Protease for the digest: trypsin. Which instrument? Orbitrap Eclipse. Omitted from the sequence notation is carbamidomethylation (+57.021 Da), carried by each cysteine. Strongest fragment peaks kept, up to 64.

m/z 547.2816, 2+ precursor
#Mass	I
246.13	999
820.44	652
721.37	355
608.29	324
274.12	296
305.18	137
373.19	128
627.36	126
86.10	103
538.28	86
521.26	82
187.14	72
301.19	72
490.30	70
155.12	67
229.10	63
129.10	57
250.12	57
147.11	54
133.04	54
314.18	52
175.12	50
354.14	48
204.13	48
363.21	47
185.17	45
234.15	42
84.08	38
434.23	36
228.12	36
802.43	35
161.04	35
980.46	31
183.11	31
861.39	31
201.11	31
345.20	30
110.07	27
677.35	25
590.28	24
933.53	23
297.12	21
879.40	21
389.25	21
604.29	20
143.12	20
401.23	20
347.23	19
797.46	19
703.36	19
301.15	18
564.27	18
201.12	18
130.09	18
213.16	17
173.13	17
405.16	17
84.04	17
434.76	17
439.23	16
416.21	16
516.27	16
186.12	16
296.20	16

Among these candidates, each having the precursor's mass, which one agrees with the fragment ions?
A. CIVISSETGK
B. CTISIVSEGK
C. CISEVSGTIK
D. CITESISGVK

A: CIVISSETGK. Compare the matched b and y ions: 10 for A, 3 for B, 4 for C and 4 for D.

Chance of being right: 0.99
Ions assigned:
147.11 y1+
204.13 y2+
305.18 y3+
521.26 y5+
608.29 y6+
721.37 y7+
820.44 y8+
933.53 y9+
274.12 b2+
373.19 b3+
129.10 y1-H2O+
130.09 y1-NH3+
186.12 y2-H2O+
416.21 y4-H2O+
590.28 y6-H2O+
703.36 y7-H2O+
802.43 y8-H2O+
133.04 a1+
246.13 a2+
345.20 a3+
173.13 int(IS-CO)
183.11 int(IS-H2O)
185.17 int(IV-CO)
201.12 int(IS)
213.16 int(IV)
405.16 int(SSET)
84.04 E-H2O immonium
84.08 K-NH3 immonium
86.10 L/I immonium